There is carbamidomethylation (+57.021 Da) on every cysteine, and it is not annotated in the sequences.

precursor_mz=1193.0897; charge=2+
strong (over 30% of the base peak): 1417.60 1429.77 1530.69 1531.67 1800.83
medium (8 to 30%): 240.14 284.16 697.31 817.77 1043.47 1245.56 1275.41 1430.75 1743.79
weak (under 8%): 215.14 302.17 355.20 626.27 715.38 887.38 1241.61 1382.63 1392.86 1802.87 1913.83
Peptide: TTVVALGGGVIGDMAGFAAACYQR (very likely, 90%)
Modifications: only the fixed ones
Molecular formula: C103H165N29O32S2
Share of listed intensity explained: 66%
Observed mass: 2384.165 Da
Residues whose order the peaks leave open: T1-V3, V4-L6, G8-V10, G12-D13, M14-A15, G16-A19, C21-R24
What each peak is: 626.27 (y4); 697.31 (y5); 1043.47 (y9); 1245.56 (y11); 1417.60 (y13); 1530.69 (y14); 1743.79 (y17); 1800.83 (y18); 302.17 (b3); 284.16 (b3-18)

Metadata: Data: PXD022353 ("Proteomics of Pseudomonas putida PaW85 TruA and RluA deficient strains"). Taxonomy: Pseudomonas putida KT2440. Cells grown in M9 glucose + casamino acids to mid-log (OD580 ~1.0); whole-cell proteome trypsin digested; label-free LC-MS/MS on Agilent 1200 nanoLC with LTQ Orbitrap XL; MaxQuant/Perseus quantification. Experimental condition: strain: PaW85 (KT2440 isogenic); material: whole cells; genotype: truA deletion; medium: M9 glucose + casamino acids; time: mid-log phase. Protease used: trypsin. The mass spectrometer used for acquisition was LTQ Orbitrap XL.